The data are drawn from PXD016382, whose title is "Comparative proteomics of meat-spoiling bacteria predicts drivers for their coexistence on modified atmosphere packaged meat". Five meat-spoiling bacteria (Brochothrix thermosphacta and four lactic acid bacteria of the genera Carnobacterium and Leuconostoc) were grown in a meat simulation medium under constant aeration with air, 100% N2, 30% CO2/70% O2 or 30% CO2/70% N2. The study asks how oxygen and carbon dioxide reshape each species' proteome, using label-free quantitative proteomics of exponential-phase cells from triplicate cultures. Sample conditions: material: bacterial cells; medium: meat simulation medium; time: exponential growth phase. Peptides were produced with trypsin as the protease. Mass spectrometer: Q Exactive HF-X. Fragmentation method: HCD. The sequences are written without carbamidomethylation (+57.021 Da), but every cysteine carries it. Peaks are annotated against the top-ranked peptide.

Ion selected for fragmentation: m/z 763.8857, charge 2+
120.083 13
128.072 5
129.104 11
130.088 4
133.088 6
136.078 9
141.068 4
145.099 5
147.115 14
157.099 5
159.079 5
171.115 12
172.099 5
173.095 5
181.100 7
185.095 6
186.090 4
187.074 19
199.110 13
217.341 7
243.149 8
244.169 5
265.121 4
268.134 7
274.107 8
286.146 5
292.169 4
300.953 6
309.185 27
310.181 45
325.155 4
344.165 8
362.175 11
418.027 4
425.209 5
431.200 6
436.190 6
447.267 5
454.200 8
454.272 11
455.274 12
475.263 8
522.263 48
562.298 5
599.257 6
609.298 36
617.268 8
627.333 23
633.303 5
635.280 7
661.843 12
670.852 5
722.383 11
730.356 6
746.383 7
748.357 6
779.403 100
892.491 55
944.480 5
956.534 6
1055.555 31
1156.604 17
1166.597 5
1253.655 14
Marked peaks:
y1 +K 147.115
y2 +Y 310.181
y3 +D 425.209
y4 +P 522.263
y5 +S 609.298
y6 +L 722.383
y7 +G 779.403
y8 +L 892.491
y9 +Y 1055.555
y10 +T 1156.604
y11 +P 1253.655
y11^2 627.333
y12^2 +S 670.852
b2 +AD 187.074
b3 +S 274.107
b6 +PTY 635.280
b7 +L 748.357
y1-H2O 129.104
y1-NH3 130.088
y2-H2O 292.169
y12-H2O^2 661.843
b5-H2O 454.200
b6-H2O 617.268
b7-H2O 730.356
a2 159.079
int. SP-CO 157.099
int. LG 171.115
int. PT-H2O 181.100
int. SP 185.095
int. PT 199.110
int. TY 265.121
int. SPT-H2O 268.134
int. SPT 286.146
int. PTY-H2O 344.165
int. PTY 362.175
int. YLGL 447.267
int. PTYL 475.263
Imm-Y 136.078
Candidate peptides:
1. ADSPTYLGLSPDYK (confidence 0.99)
Mods: none
Matched intensity: 77%
Bond coverage: 12 of 13
Observed mass: 1525.757 Da